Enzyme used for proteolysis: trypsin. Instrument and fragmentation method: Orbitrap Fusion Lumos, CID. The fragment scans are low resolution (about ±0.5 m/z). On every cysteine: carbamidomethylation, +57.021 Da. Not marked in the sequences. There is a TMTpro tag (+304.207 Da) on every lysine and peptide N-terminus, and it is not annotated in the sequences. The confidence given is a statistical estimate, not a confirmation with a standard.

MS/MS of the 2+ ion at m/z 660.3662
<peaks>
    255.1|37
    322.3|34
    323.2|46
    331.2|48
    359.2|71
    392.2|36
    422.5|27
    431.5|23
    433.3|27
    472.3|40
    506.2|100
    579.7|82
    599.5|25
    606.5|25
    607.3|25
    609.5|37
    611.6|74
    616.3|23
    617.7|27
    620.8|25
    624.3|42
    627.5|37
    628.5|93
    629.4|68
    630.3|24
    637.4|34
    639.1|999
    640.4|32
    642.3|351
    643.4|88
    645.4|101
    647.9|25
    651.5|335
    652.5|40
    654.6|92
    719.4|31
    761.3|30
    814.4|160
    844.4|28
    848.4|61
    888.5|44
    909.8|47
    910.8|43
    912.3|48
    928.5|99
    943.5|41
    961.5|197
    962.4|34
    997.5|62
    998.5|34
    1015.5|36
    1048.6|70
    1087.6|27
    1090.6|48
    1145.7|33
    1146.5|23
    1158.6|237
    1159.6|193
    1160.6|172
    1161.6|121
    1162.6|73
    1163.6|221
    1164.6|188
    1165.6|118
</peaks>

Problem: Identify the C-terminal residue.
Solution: That is arginine (R).

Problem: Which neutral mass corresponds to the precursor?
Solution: 1318.718 Da, i.e. (m/z − 1.00728) × 2.

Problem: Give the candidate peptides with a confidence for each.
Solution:
* SNPSATVSPR [almost certain]

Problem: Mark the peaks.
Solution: 255.1 y2-NH3; 359.2 y3; 392.2 b1; 506.2 b2; 651.5 parent-H2O^2+; 761.3 b5; 814.4 y8; 844.4 b6-H2O; 928.5 y9; 943.5 b7-H2O; 961.5 b7; 962.4 b7 iso1; 1048.6 b8; 1145.7 b9; 1146.5 b9 iso1

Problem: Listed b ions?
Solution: b1, b2, b5, b7, b8 and b9.

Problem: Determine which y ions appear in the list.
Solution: y3, y8 and y9.

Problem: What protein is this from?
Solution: NAD-dependent protein deacetylase sirtuin-2 (Sirt2, Q5RJQ4), residues 323 to 332.